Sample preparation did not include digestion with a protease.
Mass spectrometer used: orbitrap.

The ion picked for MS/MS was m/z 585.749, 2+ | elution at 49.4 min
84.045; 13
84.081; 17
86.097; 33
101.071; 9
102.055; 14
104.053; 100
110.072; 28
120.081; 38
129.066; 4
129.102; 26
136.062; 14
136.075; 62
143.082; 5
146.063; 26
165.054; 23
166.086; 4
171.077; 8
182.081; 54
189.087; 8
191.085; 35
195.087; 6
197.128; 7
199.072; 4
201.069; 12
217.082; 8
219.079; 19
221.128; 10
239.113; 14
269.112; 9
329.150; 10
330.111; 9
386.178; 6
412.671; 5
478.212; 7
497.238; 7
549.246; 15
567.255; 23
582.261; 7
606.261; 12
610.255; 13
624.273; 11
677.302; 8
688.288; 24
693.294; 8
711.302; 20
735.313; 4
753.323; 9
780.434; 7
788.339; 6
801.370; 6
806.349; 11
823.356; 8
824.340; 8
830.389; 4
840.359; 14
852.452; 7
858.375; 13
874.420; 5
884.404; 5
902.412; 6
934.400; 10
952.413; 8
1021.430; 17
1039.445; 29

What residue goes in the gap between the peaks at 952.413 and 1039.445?
Gap 87.032: serine (S), residue mass 87.032.

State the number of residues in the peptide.
Residue count: 9.

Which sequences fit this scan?
MSEQQHTFY
P(correct): 0.99

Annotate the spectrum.
104.053 is imm(M), 136.075 is imm(Y), 182.081 is y1, 120.081 is imm(F), 191.085 is a2, 1039.445 is y8, 110.072 is imm(H), 567.255 is y4, 219.079 is b2, 1021.430 is y8-H2O, 549.246 is y4-H2O, 102.055 is imm(E), 239.113 is internal HT, 84.045 is imm(E-H2O), 201.069 is b2-H2O, 806.349 is y6-NH3, 329.150 is y2, 934.400 is y7-H2O, 101.071 is imm(Q), 330.111 is b3-H2O, 189.087 is internal SE-CO, 952.413 is y7, 824.340 is b7-H2O, 677.302 is y5-H2O, 217.082 is internal SE, 386.178 is internal HTF, 412.671 is b7-H2O^2+, 199.072 is internal SE-H2O

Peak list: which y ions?
y1, y2, y4, y7 and y8.

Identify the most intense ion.
The signal at m/z 104.053 is annotated imm(M): the immonium ion of methionine.

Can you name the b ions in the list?
b2.